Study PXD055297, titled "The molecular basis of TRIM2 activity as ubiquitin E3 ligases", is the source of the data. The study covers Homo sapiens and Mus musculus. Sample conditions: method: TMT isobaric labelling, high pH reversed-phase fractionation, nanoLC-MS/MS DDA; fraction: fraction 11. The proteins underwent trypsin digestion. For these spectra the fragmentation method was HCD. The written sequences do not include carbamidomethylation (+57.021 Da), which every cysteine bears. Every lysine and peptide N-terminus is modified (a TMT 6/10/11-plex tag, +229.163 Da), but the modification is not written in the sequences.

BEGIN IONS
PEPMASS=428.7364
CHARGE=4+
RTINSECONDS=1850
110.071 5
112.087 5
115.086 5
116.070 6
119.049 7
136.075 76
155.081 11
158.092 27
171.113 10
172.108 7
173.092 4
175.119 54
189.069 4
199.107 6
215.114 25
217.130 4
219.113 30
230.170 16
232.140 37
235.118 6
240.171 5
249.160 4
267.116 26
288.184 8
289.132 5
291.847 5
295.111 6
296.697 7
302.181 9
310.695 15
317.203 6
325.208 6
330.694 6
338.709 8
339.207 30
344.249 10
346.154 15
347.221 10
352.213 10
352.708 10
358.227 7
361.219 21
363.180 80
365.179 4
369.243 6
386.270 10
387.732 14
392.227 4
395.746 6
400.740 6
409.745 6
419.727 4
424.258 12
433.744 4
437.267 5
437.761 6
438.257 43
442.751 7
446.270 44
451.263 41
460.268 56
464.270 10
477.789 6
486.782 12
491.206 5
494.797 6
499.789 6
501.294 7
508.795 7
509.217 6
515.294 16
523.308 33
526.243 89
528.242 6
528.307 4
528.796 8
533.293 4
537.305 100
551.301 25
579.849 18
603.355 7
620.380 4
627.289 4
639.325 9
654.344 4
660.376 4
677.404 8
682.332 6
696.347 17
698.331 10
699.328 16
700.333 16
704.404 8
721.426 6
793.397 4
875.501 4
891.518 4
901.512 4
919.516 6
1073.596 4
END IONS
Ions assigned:
| m/z | ion |
|---|---|
| 110.071 | imm. H |
| 112.087 | imm. R-17 |
| 136.075 | imm. Y |
| 155.081 | PG internal |
| 158.092 | y1-17 |
| 171.113 | GI internal |
| 175.119 | y1 |
| 189.069 | MG internal |
| 199.107 | TP internal |
| 215.114 | y2-17 |
| 230.170 | cleaved tag |
| 232.140 | y2 |
| 235.118 | PH internal |
| 267.116 | YM-28 internal |
| 295.111 | YM internal |
| 302.181 | b3-17(2+) |
| 310.695 | b3(2+) |
| 346.154 | y3-17 |
| 352.213 | b4-18(2+) |
| 352.708 | b4-17(2+) |
| 361.219 | b4(2+) |
| 363.180 | y3 |
| 386.270 | b1 |
| 400.740 | b5-18(2+) |
| 409.745 | b5(2+) |
| 451.263 | b6-18(2+) |
| 460.268 | b6(2+) |
| 499.789 | b7-18(2+) |
| 508.795 | b7(2+) |
| 509.217 | y4-17 |
| 526.243 | y4 |
| 528.796 | b8-17(2+) |
| 537.305 | b8(2+) |
| 603.355 | b3-17 |
| 620.380 | b3 |
| 639.325 | y5 |
| 696.347 | y6 |
| 704.404 | b4-17 |
| 721.426 | b4 |
| 793.397 | y7 |
| 901.512 | b6-18 |
| 1073.596 | b8 |
First choice: RPHTPTPGIYMGR - 0.99
PTMs: only the fixed ones; Molecular formula: C73[13C]4H123N22[15N]O19S; Calculated monoisotopic mass: 1710.9191 Da; Precursor mass error: -1.5 ppm; Intensity explained: 60%; Bonds covered: 11 of 12; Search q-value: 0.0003; Measured neutral mass: 1710.916 Da; Order taken from the database: P2-H3